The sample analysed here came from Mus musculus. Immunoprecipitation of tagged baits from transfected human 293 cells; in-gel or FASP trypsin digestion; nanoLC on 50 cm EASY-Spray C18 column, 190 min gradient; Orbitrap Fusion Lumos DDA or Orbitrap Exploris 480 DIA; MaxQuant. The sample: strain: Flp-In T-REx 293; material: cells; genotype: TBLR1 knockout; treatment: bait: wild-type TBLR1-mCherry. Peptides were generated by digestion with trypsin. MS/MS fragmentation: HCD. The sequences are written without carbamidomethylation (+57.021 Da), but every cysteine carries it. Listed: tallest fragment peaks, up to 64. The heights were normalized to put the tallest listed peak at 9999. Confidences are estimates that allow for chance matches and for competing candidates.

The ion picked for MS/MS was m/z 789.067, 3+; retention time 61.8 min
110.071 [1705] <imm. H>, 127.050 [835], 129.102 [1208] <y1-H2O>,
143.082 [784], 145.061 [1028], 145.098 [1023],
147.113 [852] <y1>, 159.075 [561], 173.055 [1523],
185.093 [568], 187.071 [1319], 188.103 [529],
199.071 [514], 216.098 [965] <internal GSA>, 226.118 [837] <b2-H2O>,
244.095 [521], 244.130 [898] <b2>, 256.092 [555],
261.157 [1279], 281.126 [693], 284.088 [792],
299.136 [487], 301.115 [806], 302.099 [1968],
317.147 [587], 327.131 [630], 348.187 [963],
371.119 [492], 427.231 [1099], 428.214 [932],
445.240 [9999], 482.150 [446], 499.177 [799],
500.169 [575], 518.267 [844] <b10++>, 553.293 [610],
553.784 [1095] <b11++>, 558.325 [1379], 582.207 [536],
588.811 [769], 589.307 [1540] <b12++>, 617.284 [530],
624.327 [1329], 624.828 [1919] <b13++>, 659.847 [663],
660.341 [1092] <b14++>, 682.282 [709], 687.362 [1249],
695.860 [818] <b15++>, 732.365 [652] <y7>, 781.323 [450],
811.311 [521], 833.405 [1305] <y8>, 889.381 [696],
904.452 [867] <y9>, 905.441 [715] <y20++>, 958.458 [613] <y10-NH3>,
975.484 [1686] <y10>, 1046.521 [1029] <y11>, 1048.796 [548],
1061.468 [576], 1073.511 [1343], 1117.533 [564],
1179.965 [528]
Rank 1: DKLAQQ(+0.98)HAAAAAAAAAATNQQGSAK
ID confidence: likely
Other possibilities: DKLAQ(+0.98)QHAAAAAAAAAATNQQGSAK - unlikely
Protein's organism: Mus musculus
Measured neutral mass: 2364.179 Da